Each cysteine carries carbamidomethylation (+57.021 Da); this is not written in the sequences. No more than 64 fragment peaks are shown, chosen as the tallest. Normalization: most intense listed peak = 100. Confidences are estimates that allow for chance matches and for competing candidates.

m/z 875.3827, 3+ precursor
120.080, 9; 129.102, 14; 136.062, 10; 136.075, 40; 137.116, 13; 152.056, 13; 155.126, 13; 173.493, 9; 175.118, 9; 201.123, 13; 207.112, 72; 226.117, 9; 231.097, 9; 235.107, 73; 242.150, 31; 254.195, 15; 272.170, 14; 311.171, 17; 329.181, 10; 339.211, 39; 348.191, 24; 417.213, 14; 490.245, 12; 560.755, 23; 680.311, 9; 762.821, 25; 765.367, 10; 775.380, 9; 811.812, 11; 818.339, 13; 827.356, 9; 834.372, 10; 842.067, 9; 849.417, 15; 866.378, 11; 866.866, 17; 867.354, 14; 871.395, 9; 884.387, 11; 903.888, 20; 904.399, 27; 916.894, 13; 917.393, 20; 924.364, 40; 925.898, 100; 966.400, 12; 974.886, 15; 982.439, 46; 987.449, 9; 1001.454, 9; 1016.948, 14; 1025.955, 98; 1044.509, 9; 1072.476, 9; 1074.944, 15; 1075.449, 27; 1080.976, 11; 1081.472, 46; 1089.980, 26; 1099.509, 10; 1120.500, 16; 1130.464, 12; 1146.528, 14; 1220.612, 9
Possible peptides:
#1 AYLQSITPQGYS[Phospho]DSEERESMPR (95%)
Modifications: phosphorylation on S12
Cleavages seen: 11 of 21
Source protein: Zinc finger E-box-binding homeobox 2 (ZEB2, O60315)
Residues: 1111-1132
Taxon: Homo sapiens
Precursor neutral mass: 2623.126 Da
Order not fixed by the main ion series: A1-Y2, S5-I6, P8-Q9, G10-D13, S14-E16, R17-E18, S19-M20
Matched peaks: 136.075 is imm Y, 175.118 is y1, 201.123 is internal-SI, 207.112 is a2, 226.117 is internal-PQ, 235.107 is b2, 242.150 is internal-LQ, 272.170 is y2, 311.171 is internal-LQS-H2O, 329.181 is internal-LQS, 348.191 is b3, 490.245 is y4, 560.755 is y9++, 762.821 is y13-H3PO4++, 775.380 is y6, 811.812 is y13++, 924.364 is y15++, 925.898 is y16-H3PO4++, 974.886 is y16++, 982.439 is y17-H3PO4++, 1025.955 is y18-H3PO4++, 1074.944 is y18++, 1075.449 is y18++ M+1, 1089.980 is y19-H3PO4++, 1120.500 is y9, 1130.464 is y19-NH3++, 1146.528 is y20-H3PO4++

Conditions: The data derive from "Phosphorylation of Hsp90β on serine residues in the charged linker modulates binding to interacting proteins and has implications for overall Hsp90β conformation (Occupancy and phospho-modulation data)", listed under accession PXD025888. The biological material was derived from Homo sapiens. Human Hsp90β phosphorylation at two linker serines was measured in cultured cell lines by targeted mass spectrometry, and compared across stresses, drugs and cellular compartments. Wild type and a non-phosphorylatable double alanine mutant were also compared for interacting proteins. Recorded on Orbitrap Fusion.